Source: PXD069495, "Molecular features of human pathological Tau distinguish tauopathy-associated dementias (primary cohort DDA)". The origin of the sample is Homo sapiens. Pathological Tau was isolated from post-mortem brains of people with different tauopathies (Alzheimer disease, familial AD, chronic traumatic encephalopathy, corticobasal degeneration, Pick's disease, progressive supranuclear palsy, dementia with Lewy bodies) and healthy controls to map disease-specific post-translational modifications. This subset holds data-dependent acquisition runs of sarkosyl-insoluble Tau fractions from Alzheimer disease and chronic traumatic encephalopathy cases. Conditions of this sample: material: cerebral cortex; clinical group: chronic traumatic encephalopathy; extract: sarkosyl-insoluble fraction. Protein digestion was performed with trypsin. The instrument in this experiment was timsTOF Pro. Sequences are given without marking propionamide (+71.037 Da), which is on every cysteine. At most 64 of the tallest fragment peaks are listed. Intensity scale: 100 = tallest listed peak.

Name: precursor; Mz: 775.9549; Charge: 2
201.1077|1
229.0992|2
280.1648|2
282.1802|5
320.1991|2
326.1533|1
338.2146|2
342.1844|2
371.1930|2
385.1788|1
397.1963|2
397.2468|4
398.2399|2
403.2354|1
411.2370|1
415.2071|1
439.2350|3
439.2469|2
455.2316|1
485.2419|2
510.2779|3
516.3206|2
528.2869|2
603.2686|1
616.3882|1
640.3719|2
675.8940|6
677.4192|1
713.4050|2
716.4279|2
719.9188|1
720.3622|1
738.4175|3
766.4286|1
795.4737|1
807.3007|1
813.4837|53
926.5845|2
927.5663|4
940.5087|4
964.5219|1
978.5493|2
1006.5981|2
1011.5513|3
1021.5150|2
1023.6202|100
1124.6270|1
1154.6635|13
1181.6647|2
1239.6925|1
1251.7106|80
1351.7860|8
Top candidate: LSVPMPLPTVLLDR, very high, 99%
Modifications: none; Molecular formula: C71H123N17O19S; Mass error: +3.3 ppm; Cleavages seen: 9 of 13; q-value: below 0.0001; Source protein: DmX-like protein 2 (DMXL2, Q8TDJ6); Protein positions: 480-493; Species: Homo sapiens; Precursor neutral mass: 1549.895 Da; Order taken from the database: L1-S2, T9-V10, L12-R14
Peak labels: internal PM-CO at 201.1077, internal PM at 229.0992, b3-H2O at 282.1802, internal PMP at 326.1533, internal MPL at 342.1844, b4 at 397.2468, y7-H2O 2+ at 398.2399, y3 at 403.2354, internal PMPL at 439.2350, b5-H2O at 510.2779, y4 at 516.3206, b5 at 528.2869, y12 2+ at 675.8940, y6 at 716.4279, b7 at 738.4175, y7-H2O at 795.4737, y7 at 813.4837, y8 at 926.5845, y9-NH3 at 1006.5981, y9 at 1023.6202, y10 at 1154.6635, y11 at 1251.7106